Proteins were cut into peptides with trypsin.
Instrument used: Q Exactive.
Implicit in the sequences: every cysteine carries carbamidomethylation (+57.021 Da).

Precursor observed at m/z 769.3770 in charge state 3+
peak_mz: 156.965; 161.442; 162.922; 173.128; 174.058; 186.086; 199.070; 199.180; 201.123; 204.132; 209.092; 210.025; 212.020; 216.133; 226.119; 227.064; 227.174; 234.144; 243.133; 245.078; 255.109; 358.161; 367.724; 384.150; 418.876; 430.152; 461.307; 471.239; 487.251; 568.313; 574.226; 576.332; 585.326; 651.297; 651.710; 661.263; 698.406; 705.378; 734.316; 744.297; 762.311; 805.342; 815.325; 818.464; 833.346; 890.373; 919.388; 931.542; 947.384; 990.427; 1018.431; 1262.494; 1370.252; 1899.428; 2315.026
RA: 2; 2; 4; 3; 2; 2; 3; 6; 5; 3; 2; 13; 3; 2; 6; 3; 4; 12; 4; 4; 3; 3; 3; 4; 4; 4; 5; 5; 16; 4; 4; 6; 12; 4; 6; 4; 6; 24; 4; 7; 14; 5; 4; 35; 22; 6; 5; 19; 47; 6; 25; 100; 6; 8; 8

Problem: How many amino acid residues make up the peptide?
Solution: 21 amino acid residues.

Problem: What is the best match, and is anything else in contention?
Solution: [Acetyl]-MERDSTAGGAEDLLLEDKVSK
ID confidence: 99%

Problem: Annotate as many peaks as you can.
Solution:
  234.14 y2 +SK
  461.31 y4 +KV
  576.33 y5 +D
  705.38 y6 +E
  818.46 y7 +L
  931.54 y8 +L
  174.06 b1 +[Acetyl]-M
  574.23 b4 +ERD
  661.26 b5 +S
  762.31 b6 +T
  833.35 b7 +A
  890.37 b8 +G
  947.38 b9 +G
  1018.43 b10 +A
  1262.49 b12 +ED
  216.13 y2-H2O
  744.30 b6-H2O
  815.33 b7-H2O
  734.32 a6
  919.39 a9
  990.43 a10
  186.09 internal AGG
  199.18 internal LL-CO
  227.06 internal ED-H2O
  227.17 internal LL
  243.13 internal LE
  245.08 internal ED
  358.16 internal EDL

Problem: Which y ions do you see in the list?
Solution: y2, y4, y5, y6, y7 and y8.